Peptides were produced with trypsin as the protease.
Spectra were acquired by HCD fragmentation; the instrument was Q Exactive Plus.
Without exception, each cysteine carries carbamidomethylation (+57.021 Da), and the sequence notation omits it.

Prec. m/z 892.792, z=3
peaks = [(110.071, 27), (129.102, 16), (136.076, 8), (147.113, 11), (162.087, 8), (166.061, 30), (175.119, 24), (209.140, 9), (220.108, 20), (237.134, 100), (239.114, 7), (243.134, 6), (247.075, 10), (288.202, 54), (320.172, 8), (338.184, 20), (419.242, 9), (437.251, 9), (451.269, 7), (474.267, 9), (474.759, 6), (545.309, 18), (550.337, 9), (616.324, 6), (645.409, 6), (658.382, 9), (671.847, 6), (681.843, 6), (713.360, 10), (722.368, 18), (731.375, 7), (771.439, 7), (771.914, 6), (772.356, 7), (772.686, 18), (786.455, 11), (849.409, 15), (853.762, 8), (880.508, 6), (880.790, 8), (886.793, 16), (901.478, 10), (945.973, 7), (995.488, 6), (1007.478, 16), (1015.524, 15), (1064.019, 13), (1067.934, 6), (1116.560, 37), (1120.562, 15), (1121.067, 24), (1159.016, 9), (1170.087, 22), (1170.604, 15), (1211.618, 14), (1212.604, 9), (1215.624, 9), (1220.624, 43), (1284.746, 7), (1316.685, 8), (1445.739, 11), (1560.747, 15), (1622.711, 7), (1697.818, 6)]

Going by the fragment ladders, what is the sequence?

The precursor at m/z 892.792, charge 3+, has a neutral mass of 2675.354 Da.

In the y series, reading runs from the C-terminus and begins at water plus a proton (19.018):
y1 175.119: +156.101 = R
y2 288.202: +113.083 = L/I
y? 474.267: +186.065 = a gap, perhaps W, or A + D, or E + G
y? 545.309: +71.042 = A
y? 658.382: +113.073 = L/I
y? 786.455: +128.073 = Q
y? 901.478: +115.023 = D
y? 1015.524: +114.046 = N
y? 1116.560: +101.036 = T
y? 1215.624: +99.064 = V
y? 1316.685: +101.061 = T
y? 1445.739: +129.054 = E
y? 1560.747: +115.008 = D
y? 1697.818: +137.071 = H
How far from the last y ion to MH+? 978.54 = a gap that this step does not resolve

We read the b series from the N-terminus, starting from a proton (1.007):
b2 237.134: +236.127 = a gap, perhaps H + V
b3 338.184: +101.050 = T
b4 437.251: +99.067 = V
b5 550.337: +113.086 = L/I

Given the precursor mass, the b ion at 550.337 and the y ion at 1697.818 break bonds that are 429.21 apart: a gap that this step does not resolve

So far the sequence reads [gap 236.127]TVL[gap 429.21]HDETVTNDQLA[gap 186.065]LR, with masses in place of the unread parts. L is written for L/I.

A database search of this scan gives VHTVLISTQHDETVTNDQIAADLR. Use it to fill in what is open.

236.127 Da is VH, whose residues add up to 236.127.
429.21 Da is ISTQ, whose residues add up to 429.222.
186.065 Da is AD, whose residues add up to 186.064.
Calculated mass 2675.351 Da; observed 2675.354 Da.

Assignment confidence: almost certain, 99%
Fragment ions:
imm. H 110.07
y1 175.12
a2 209.14
b2 237.13
internal-HT 239.11
y2 288.20
b3-H2O 320.17
b3 338.18
b4-H2O 419.24
b4 437.25
internal-HTVL 451.27
y4 474.27
y5 545.31
b5 550.34
b11^2 616.32
b6-H2O 645.41
y6 658.38
b12-H2O^2 671.85
b13-H2O^2 722.37
b13^2 731.38
b14-H2O^2 771.91
y14-NH3^2 772.36
y7 786.46
y15^2 849.41
prec-H2O^3 886.79
y8 901.48
b17^2 945.97
y18^2 1007.48
y9 1015.52
y19^2 1064.02
y10 1116.56
y20^2 1120.56
y20^2 13C 1121.07
y21^2 1170.09
y22-H2O^2 1211.62
y11 1215.62
y22^2 1220.62
y12 1316.69
y13 1445.74
y14 1560.75
y15 1697.82